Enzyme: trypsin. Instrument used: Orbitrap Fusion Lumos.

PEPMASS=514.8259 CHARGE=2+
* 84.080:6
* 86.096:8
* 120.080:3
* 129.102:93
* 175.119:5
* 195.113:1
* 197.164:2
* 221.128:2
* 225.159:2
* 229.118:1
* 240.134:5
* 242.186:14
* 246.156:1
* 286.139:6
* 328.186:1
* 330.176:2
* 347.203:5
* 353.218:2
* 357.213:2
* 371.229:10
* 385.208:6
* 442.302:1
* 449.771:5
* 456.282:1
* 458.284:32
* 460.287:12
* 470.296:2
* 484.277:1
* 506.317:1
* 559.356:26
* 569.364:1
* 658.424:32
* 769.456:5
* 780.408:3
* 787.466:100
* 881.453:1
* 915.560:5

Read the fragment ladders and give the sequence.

The 2+ precursor at m/z 514.8259 corresponds to a neutral mass of 1027.637 Da.

y series, reading in from the C-terminus, initial value water plus a proton (19.018):
y1 175.119: +156.101 = R
y2 246.156: +71.037 = A
y3 347.203: +101.047 = T
y4 460.287: +113.084 = L/I
y5 559.356: +99.069 = V
y6 658.424: +99.068 = V
y7 787.466: +129.042 = E
y8 915.560: +128.094 = K
Last y ion to whole peptide (MH+): 113.08 = L/I

b ladder as read from the N-terminus, with a proton (1.007) as the base:
b2 242.186: +241.179 = possibly K + L/I
b3 371.229: +129.043 = E
b4 470.296: +99.067 = V
b5 569.364: +99.068 = V

The peptide matched here is IKEVVITAR; its mass is calculated as 1027.639 Da. The steps do not tell L from I, so the letters chosen there are not shown by the ladders.

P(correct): 0.99
Fragment ions: {"84.080": "imm. K-NH3", "86.096": "imm. L/I", "175.119": "y1", "225.159": "b2-NH3", "229.118": "int. EV", "242.186": "b2", "246.156": "y2", "328.186": "int. EVV", "330.176": "y3-NH3", "347.203": "y3", "353.218": "b3-H2O", "357.213": "int. KEV", "371.229": "b3", "442.302": "a4", "449.771": "y8-NH3 2+", "456.282": "int. KEVV", "458.284": "y8 2+", "460.287": "y4", "470.296": "b4", "506.317": "p-NH3 2+", "559.356": "y5", "569.364": "b5", "658.424": "y6", "769.456": "y7-H2O", "787.466": "y7", "915.560": "y8"}